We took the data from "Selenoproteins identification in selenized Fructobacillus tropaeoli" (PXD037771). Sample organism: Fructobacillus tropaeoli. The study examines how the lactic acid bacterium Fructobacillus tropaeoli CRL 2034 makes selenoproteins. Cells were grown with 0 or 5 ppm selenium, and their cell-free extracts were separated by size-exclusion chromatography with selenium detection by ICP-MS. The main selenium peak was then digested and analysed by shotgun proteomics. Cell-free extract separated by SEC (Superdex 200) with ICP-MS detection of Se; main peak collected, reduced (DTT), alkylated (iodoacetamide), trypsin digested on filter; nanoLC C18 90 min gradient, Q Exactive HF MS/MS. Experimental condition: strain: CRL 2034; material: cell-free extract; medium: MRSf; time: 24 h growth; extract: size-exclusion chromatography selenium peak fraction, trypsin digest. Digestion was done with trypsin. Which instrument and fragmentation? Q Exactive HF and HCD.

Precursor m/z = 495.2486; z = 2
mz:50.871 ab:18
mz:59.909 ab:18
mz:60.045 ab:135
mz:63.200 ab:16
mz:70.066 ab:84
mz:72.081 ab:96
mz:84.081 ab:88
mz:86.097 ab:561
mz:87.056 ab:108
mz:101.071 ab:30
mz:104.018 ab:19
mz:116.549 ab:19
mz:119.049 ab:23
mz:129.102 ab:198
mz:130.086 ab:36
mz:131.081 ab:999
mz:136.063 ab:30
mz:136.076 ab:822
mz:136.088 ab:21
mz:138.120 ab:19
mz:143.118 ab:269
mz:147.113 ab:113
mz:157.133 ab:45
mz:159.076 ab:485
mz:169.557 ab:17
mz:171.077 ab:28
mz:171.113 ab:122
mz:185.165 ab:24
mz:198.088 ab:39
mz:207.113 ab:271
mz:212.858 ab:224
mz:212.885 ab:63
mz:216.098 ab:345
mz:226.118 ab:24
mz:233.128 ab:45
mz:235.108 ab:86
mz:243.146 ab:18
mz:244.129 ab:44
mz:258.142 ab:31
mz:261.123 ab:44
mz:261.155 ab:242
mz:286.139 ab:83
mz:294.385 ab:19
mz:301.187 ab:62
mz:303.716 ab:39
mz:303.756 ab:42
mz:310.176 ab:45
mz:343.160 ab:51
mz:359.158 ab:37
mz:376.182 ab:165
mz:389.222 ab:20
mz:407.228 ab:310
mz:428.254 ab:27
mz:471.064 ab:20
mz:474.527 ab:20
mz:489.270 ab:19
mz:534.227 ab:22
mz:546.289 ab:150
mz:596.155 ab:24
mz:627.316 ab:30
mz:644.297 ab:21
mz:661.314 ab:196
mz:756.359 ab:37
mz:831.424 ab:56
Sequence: SAGLDGIDNK
Posterior probability: 99%
Could also be: nothing close
PTMs: none
Formula: C40H68N12O17
Monoisotopic mass: 988.4825 Da
Precursor error: +0.1 ppm
Backbone bonds with an ion: 8 of 9
From protein: Glutamine synthetase (FTRO_0021440, A0A3F3GY18)
Observed mass: 988.483 Da
Annotation: 131.08 a2+, 86.10 imm. L/I, 159.08 b2+, 216.10 b3+, 143.12 int GL-CO, 261.16 y2+, 129.10 y1-H2O+, 661.31 y6+, 376.18 y3+, 546.29 y5+, 60.05 a1+, 171.11 int GL, 147.11 y1+, 87.06 imm. N, 84.08 imm. K-NH3, 286.14 int GLD, 831.42 y8+, 343.16 int IDN, 244.13 y2-NH3+, 198.09 b3-H2O+, 359.16 y3-NH3+, 130.09 y1-NH3+, 489.27 y4+, 243.15 y2-H2O+